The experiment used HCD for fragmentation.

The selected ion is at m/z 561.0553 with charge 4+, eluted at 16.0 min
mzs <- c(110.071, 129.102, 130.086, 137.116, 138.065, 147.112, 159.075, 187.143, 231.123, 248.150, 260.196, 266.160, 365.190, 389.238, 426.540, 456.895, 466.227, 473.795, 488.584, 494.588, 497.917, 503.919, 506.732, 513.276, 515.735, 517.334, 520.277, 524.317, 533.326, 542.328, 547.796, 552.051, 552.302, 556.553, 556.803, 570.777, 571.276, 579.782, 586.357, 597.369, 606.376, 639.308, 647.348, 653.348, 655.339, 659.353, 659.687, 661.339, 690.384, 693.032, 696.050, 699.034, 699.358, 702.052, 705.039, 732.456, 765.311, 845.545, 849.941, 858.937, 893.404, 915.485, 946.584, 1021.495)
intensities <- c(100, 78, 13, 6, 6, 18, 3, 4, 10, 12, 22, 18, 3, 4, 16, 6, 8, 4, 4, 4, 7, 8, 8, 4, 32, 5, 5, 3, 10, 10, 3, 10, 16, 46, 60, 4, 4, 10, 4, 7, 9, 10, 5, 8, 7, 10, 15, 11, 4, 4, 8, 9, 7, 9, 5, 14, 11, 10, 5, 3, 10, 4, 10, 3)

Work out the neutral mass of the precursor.
Neutral mass: 2240.192 Da; formula: (m/z − 1.00728) × 4.

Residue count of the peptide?
Number of residues: 19.

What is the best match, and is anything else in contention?
HKYSGREGDKHTLSKKELK
Estimated confidence: 99%

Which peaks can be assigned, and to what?
110.071 (immonium H); 129.102 (y1-H2O); 130.086 (y1-NH3); 147.112 (y1); 248.150 (b2-H2O); 260.196 (y2); 266.160 (b2); 365.190 (b6²⁺); 389.238 (y3); 466.227 (b12³⁺); 473.795 (y8²⁺); 503.919 (b13³⁺); 506.732 (b9-H2O²⁺); 515.735 (b9²⁺); 517.334 (y4); 533.326 (y9-H2O²⁺); 542.328 (y9²⁺); 556.553 (precursor-H2O⁴⁺); 556.803 (precursor-NH3⁴⁺); 570.777 (b10-H2O²⁺); 571.276 (b10-NH3²⁺); 579.782 (b10²⁺); 597.369 (y10-H2O²⁺); 606.376 (y10²⁺); 639.308 (b11-H2O²⁺); 659.353 (y17³⁺); 659.687 (y17³⁺ M+1); 661.339 (b17³⁺); 699.034 (b18³⁺); 702.052 (y18³⁺); 732.456 (y6); 845.545 (y7); 946.584 (y8)